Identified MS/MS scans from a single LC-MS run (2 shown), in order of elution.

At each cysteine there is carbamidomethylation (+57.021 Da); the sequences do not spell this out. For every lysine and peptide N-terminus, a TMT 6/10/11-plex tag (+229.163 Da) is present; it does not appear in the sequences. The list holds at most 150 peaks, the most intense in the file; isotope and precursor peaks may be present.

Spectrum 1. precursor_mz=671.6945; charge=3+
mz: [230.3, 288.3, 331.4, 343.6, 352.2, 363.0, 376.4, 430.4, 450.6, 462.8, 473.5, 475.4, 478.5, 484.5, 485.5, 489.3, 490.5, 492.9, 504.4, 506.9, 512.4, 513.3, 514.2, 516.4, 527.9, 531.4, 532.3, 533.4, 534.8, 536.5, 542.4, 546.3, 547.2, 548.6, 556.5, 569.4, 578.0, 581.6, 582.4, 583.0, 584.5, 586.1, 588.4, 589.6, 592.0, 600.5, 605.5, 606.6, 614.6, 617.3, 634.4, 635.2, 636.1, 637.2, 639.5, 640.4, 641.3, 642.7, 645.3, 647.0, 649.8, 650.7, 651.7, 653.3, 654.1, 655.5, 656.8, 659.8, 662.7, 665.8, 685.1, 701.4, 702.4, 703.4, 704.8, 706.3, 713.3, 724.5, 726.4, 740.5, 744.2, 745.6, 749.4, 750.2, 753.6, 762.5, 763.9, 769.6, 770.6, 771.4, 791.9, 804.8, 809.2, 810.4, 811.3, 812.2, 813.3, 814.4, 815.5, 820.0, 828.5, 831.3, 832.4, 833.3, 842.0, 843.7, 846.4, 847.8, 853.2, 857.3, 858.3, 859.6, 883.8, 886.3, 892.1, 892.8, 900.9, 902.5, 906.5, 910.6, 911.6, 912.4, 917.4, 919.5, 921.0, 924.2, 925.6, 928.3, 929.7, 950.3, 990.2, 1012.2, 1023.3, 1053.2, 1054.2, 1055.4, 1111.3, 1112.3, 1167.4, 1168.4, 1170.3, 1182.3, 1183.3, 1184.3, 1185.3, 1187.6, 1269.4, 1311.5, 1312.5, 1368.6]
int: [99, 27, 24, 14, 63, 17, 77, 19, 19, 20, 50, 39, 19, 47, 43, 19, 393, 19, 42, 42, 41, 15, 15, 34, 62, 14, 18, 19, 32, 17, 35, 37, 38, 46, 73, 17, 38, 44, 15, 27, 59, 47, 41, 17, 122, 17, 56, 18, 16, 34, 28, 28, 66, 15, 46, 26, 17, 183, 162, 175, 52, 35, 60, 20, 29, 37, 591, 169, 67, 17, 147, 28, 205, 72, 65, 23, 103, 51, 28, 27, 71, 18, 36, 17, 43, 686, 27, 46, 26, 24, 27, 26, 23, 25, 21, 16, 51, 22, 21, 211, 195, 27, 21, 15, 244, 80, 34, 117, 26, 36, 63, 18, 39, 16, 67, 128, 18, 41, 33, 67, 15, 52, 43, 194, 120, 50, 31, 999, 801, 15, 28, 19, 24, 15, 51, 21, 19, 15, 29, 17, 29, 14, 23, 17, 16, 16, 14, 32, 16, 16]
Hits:
1. TGQEVVFVAEPDNK with a sodium ion in place of a proton (+21.982 Da) (unlocalised): 90%
Measured neutral mass: 2012.062 Da
Assigned peaks:
376.4,y1
490.5,y2
605.5,y3
702.4,y4
512.4,y7 2+
685.1,y10 2+
842.0,y13 2+
331.4,b1
516.4,b3
645.3,b4
843.7,b6
656.8,b10 2+
762.5,b12 2+
606.6,y3 13C
703.4,y4 13C

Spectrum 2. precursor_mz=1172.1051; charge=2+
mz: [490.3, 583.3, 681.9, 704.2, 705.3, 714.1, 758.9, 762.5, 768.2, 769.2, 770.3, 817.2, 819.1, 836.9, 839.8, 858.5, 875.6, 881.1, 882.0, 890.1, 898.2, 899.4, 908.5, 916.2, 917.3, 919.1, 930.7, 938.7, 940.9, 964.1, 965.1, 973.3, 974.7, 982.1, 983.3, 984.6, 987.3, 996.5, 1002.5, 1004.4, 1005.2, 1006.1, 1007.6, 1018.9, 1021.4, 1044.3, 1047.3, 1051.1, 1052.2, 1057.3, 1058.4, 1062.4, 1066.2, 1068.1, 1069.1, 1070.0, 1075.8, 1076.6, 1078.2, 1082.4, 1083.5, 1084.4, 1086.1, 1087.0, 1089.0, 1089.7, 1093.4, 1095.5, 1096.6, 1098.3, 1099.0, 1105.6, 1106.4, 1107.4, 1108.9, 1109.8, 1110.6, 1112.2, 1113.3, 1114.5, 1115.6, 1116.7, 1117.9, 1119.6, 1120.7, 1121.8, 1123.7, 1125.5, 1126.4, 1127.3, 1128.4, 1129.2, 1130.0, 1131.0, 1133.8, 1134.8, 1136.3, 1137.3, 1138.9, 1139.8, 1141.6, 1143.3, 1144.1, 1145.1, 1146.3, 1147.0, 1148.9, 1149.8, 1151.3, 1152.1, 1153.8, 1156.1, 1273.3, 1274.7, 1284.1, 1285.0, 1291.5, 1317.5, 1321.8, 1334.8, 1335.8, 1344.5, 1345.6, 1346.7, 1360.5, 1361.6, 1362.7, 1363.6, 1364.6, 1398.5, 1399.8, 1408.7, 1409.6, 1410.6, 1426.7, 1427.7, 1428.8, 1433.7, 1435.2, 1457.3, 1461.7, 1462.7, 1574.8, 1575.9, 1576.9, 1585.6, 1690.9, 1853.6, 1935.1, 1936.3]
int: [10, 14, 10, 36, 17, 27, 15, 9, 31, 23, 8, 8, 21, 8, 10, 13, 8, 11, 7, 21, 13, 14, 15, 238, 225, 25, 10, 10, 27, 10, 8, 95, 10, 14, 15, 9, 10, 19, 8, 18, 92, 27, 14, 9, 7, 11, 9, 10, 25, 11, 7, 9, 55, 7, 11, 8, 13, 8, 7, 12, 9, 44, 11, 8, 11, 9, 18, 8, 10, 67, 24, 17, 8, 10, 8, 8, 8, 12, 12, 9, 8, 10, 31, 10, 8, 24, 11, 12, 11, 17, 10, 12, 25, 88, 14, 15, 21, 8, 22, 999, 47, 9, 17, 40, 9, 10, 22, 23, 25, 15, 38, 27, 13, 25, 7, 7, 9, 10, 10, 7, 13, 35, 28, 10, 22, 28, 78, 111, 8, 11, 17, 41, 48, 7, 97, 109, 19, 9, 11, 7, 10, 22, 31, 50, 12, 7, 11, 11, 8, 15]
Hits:
1. IM[+15.9949]YDLTSKPPGTTEWE via the M+1 peak: 99%
Formula: C100[13C]8H166N20[15N]2O33S; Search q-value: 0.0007; Measured neutral mass: 2342.196 Da (M+1 peak)
Assigned peaks:
819.1,y7
916.2,y8
1360.5,y10
1574.8,y12
768.2,b4
1426.7,b8
1005.2,b14 2+
704.2,y6-H2O
1408.7,b8-H2O
1409.6,b8-NH3
705.3,y6-H2O 13C
1410.6,b8-NH3 13C

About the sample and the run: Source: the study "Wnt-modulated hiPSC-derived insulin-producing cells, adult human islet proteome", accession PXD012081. The sample under study is from Homo sapiens. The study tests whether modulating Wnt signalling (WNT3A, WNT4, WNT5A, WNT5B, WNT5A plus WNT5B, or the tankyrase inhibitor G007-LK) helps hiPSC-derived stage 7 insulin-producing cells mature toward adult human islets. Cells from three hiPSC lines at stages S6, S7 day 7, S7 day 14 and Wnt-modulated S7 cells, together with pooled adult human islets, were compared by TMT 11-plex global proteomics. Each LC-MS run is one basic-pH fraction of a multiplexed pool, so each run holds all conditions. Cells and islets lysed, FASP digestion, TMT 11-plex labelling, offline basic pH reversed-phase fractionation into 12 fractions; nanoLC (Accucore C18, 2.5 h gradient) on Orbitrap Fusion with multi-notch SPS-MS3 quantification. Sample details: run type: fraction series; material: hiPSC-derived pancreatic endocrine cells and adult pancreatic islets (mixed in TMT pool); extract: basic pH reversed-phase peptide fraction. Protein digestion was performed with trypsin. These are CID spectra acquired on Orbitrap Fusion. Low-resolution MS/MS; allow 0.5 m/z on fragment masses.